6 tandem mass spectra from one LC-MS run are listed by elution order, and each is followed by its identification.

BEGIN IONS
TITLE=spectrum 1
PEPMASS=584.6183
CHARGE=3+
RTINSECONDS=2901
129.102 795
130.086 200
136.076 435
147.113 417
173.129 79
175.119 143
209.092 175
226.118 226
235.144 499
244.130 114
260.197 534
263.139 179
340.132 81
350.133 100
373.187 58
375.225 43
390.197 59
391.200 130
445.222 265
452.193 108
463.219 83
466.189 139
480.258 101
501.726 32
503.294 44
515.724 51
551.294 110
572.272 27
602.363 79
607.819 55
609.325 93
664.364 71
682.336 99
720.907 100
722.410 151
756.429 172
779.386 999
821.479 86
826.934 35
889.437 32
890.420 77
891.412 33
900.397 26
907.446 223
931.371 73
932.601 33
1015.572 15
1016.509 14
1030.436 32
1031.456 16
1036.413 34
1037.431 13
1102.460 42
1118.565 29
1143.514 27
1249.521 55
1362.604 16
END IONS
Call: DKFNECGHVLYADIK (firm)
PTMs: none
Peak annotations: 147.113 [y1], 260.197 [y2], 375.225 [y3], 609.325 [y5], 722.410 [y6], 821.479 [y7], 1015.572 [y9], 1118.565 [y10], 244.130 [b2], 391.200 [b3], 931.371 [b8], 466.189 [b8^2+], 1030.436 [b9], 515.724 [b9^2+], 1143.514 [b10], 572.272 [b10^2+], 129.102 [y1-H2O], 130.086 [y1-NH3], 226.118 [b2-H2O], 373.187 [b3-H2O], 350.133 [internal-YAD], 463.219 [internal-LYAD], 136.076 [Y immonium]
Likely interfering peptide: YVQPMASFAR (2+, m/z 585.29): 175.119 [y1], 263.139 [b2], 480.258 [y4], 551.294 [y5], 682.336 [y6], 779.386 [y7], 907.446 [y8]

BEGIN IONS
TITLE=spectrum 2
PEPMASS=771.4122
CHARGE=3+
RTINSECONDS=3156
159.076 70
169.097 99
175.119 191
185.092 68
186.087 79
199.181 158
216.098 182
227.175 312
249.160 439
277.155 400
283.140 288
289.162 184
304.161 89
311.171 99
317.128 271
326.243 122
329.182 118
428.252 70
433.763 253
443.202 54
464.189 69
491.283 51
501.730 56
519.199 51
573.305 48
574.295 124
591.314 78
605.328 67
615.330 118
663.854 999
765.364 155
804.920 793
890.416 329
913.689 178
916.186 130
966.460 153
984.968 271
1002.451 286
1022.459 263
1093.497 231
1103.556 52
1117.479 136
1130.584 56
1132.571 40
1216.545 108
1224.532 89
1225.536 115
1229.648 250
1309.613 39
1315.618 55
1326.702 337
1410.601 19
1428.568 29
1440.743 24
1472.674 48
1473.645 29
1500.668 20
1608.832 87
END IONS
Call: YIISQVPANPPQTAASLKEER (good)
PTMs: none
Peak annotations: 175.119 [y1], 304.161 [y2], 1229.648 [y11], 615.330 [y11^2+], 1326.702 [y12], 663.854 [y12^2+], 1440.743 [y13], 1608.832 [y15], 804.920 [y15^2+], 277.155 [b2], 605.328 [b5], 329.182 [y5-NH3^2+], 249.160 [a2], 159.076 [internal-AS], 169.097 [internal-PA], 186.087 [internal-AN], 199.181 [internal-II-CO], 216.098 [internal-SQ], 227.175 [internal-II], 283.140 [internal-PAN], 428.252 [internal-ISQV]

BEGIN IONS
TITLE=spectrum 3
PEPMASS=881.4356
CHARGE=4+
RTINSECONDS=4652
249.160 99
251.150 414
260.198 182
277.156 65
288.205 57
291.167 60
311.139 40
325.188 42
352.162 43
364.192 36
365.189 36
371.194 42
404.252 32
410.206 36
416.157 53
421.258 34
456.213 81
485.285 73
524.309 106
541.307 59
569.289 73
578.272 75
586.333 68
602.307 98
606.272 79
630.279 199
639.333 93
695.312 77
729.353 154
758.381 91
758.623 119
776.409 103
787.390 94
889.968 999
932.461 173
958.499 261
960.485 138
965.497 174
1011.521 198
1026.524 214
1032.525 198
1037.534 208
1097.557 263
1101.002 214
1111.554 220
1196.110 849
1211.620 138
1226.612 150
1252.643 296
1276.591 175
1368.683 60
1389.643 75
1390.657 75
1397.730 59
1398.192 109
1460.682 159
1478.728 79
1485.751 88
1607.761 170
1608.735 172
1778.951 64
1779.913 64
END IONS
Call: TLYDHVDEVTCLAFHPTEQILASGSRDYTLK (good)
PTMs: none
Peak annotations: 260.198 [y2], 524.309 [y4], 639.333 [y5], 1026.524 [y9], 1097.557 [y10], 1778.951 [y16], 889.968 [y16^2+], 958.499 [y17^2+], 630.279 [b5], 729.353 [b6], 1389.643 [b12], 695.312 [b12^2+], 1460.682 [b13], 1607.761 [b14], 578.272 [b10-H2O^2+], 352.162 [internal-DHV], 371.194 [internal-EQI], 416.157 [internal-YDH], 456.213 [internal-PTEQ], 1390.657 [b12 isotope]

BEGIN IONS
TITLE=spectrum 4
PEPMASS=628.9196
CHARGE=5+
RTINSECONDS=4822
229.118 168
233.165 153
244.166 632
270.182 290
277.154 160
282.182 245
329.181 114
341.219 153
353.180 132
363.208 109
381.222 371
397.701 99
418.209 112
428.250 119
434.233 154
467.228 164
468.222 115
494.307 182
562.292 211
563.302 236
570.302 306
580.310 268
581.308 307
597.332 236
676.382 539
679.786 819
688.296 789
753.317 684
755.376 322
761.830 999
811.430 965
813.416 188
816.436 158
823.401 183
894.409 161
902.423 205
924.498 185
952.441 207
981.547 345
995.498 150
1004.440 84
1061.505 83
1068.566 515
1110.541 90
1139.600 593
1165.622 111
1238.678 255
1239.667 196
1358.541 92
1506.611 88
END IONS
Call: QGEEEVASHHEAAFPIAVVASGIWMLHPK (good)
PTMs: none
Peak annotations: 244.166 [y2], 381.222 [y3], 494.307 [y4], 811.430 [y6], 924.498 [y7], 981.547 [y8], 1068.566 [y9], 1139.600 [y10], 570.302 [y10^2+], 1238.678 [y11], 688.296 [b13^2+], 761.830 [b14^2+], 902.423 [b17^2+], 397.701 [y6-NH3^2+], 1358.541 [b13-NH3], 679.786 [b13-NH3^2+], 753.317 [b14-NH3^2+], 229.118 [internal-EV], 270.182 [internal-AVV], 282.182 [internal-PIA], 329.181 [internal-ASGI], 341.219 [internal-AVVA]

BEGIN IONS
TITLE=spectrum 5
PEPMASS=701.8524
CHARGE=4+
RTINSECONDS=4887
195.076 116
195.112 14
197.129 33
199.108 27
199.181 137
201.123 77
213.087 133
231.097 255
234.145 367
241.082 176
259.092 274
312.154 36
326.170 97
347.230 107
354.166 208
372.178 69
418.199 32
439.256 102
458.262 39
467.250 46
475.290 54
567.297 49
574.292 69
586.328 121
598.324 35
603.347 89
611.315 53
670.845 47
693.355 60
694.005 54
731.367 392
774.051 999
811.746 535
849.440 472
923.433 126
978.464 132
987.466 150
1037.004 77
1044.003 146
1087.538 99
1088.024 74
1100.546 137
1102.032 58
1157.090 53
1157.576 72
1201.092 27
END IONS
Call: EELIQNMDRVDREITMVEQQISK (firm)
PTMs: none
Peak annotations: 234.145 [y2], 347.230 [y3], 475.290 [y4], 603.347 [y5], 693.355 [y17^3+], 731.367 [y18^3+], 774.051 [y19^3+], 811.746 [y20^3+], 849.440 [y21^3+], 259.092 [b2], 372.178 [b3], 987.466 [b16^2+], 1037.004 [b17^2+], 458.262 [y4-NH3], 586.328 [y5-NH3], 1087.538 [y18-H2O^2+], 1088.024 [y18-NH3^2+], 241.082 [b2-H2O], 354.166 [b3-H2O], 467.250 [b4-H2O], 978.464 [b16-H2O^2+], 231.097 [a2], 201.123 [internal-IS]

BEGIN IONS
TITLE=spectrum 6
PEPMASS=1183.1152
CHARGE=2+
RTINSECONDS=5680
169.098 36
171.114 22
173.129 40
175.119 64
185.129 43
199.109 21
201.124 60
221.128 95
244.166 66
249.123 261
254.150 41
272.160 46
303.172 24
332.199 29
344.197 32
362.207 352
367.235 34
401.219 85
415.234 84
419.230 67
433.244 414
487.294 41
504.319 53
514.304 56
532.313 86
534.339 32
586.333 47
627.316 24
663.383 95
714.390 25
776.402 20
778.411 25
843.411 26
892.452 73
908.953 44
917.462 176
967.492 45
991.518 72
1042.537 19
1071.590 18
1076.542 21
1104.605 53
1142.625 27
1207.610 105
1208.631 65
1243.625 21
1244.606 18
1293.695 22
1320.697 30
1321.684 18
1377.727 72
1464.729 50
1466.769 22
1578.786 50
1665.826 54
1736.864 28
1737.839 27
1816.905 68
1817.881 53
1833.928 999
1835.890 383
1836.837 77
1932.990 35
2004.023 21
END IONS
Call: TFIAVPASNSGLCIVNDELFVR (firm)
PTMs: none
Peak annotations: 175.119 [y1], 534.339 [y4], 663.383 [y5], 778.411 [y6], 892.452 [y7], 991.518 [y8], 1104.605 [y9], 1207.610 [y10], 1320.697 [y11], 1377.727 [y12], 1578.786 [y14], 1665.826 [y15], 1736.864 [y16], 1833.928 [y17], 917.462 [y17^2+], 1932.990 [y18], 2004.023 [y19], 249.123 [b2], 362.207 [b3], 433.244 [b4], 532.313 [b5], 1816.905 [y17-NH3], 908.953 [y17-NH3^2+], 344.197 [b3-H2O], 415.234 [b4-H2O], 514.304 [b5-H2O], 1243.625 [b13-H2O], 1244.606 [b13-NH3], 221.128 [a2], 504.319 [a5], 169.098 [internal-PA], 171.114 [internal-AV], 185.129 [internal-IA], 332.199 [internal-FIA]

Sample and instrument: Species: Mus musculus. Proteins were digested with trypsin. The peptide ions were fragmented by HCD; the mass spectrometer was Q Exactive HF-X.